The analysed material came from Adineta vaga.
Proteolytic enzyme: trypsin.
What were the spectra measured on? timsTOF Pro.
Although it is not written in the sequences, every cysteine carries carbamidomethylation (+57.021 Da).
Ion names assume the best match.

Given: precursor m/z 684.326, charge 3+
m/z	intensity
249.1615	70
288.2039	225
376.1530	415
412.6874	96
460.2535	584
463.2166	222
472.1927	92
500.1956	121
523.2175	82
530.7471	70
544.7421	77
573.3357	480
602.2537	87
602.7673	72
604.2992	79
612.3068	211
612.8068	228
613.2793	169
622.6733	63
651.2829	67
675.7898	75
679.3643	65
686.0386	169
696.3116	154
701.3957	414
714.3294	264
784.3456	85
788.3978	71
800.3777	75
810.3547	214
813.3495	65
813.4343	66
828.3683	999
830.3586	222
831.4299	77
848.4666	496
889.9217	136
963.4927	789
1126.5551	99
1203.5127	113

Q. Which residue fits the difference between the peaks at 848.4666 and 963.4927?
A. The gap equals 115.0261 and corresponds to aspartate (D), which has a residue mass of 115.0269.

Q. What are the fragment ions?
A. 288.2039 y2, 460.2535 y4, 573.3357 y5, 701.3957 y6, 848.4666 y7, 963.4927 y8, 1126.5551 y9, 612.3068 y10^2+, 500.1956 b4, 613.2793 b5, 714.3294 b6, 828.3683 b7, 463.2166 b8^2+, 544.7421 b9^2+, 1203.5127 b10, 602.2537 b10^2+, 675.7898 b11^2+, 831.4299 y7-NH3, 696.3116 b6-H2O, 810.3547 b7-H2O, 800.3777 a7, 376.1530 internal PYD, 523.2175 internal PYDF, 651.2829 internal PYDFQ, 612.8068 y10^2+ 13C

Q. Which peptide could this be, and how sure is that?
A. TTHCLTNPYDFQIGDLR
Certainty: 0.99